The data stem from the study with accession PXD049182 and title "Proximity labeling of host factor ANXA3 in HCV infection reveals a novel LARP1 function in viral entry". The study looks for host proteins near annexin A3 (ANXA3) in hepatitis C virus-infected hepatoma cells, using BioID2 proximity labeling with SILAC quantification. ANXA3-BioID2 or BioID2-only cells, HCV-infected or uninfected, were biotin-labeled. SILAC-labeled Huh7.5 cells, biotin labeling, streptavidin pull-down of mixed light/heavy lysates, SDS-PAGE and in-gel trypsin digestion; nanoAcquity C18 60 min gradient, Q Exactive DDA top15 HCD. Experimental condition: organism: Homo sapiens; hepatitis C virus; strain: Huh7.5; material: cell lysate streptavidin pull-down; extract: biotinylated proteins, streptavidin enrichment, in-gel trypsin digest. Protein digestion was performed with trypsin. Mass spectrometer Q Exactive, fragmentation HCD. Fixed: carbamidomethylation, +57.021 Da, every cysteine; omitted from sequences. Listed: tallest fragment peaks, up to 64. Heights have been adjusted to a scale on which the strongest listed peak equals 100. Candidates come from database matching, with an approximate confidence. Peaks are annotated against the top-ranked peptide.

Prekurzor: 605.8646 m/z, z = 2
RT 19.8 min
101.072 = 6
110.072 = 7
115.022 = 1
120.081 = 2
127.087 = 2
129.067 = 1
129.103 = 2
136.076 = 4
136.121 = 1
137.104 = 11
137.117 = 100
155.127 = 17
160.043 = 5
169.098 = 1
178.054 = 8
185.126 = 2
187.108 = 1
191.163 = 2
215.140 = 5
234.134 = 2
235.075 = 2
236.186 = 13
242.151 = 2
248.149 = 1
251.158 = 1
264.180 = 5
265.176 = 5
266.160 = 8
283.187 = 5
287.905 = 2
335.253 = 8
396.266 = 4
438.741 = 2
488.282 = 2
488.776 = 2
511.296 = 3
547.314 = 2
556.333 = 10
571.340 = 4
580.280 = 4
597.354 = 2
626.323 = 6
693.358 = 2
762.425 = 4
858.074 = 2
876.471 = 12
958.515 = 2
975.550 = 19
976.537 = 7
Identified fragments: 101.07 Q immonium; 137.12 y1-H2O; 155.13 y1; 236.19 b2; 265.18 y2-H2O; 266.16 y2-NH3; 283.19 y2; 335.25 b3; 396.27 y3; 438.74 y7 2+; 488.28 y8 2+; 511.30 y4; 556.33 y9 2+; 597.35 p-NH3 2+; 626.32 y5; 762.43 y6; 876.47 y7; 958.52 y8-NH3; 975.55 y8
Candidate: VK[+8.0142]VNK[+8.0142]DDIQK[+8.0142] (confident)
Molecular formula: C33[13C]18H91N9[15N]6O17
Calculated monoisotopic mass: 1209.7143 Da
Share of listed intensity explained: 71%
Source protein: Myosin-9 (MYH9, P35579)
Location: 65-74
Neutral mass: 1209.715 Da
Order not fixed by the main ion series: none